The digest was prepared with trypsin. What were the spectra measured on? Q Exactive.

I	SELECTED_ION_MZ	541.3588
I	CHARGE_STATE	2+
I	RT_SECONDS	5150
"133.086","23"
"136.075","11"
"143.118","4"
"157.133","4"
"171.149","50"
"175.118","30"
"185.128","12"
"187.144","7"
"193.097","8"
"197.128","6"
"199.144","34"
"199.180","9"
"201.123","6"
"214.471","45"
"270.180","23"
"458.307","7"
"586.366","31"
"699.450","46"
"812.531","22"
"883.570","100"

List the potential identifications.
VVALIQALVR
Assignment confidence: near certain, 99%

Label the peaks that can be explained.
y1+ 175.118 | y4+ 458.307 | y5+ 586.366 | y6+ 699.450 | y7+ 812.531 | y8+ 883.570 | b2+ 199.144 | b3+ 270.180 | a2+ 171.149 | internal-AL-CO 157.133 | internal-AL 185.128